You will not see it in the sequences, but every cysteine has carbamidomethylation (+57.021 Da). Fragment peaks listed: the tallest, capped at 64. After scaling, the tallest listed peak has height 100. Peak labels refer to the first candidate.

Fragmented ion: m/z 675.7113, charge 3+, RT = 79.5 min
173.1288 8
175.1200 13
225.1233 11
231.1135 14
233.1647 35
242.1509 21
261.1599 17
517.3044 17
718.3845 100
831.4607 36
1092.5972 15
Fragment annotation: y1 175.1200, y5 517.3044, y7 718.3845, y8 831.4607, b2 242.1509, b2-NH3 225.1233, internal IF-CO 233.1647, internal IF 261.1599
Hits:
* LQVESYIFTLLNSSAALR | 0.90
Elemental formula: C92H149N23O28
Monoisotopic mass: 2024.0942 Da
Precursor mass error: +8.8 ppm
Backbone bonds with an ion: 5 of 17
Protein's organism: Mus musculus
Order taken from the database: L1-Q2, V3-L10, N12-S13, S14-L17

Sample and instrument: This one is from Mus musculus. Recorded for this sample: strain: GAN-KP gastric cancer cells; material: extracellular vesicles from conditioned medium. Digested with trypsin. Data acquired on Q Exactive.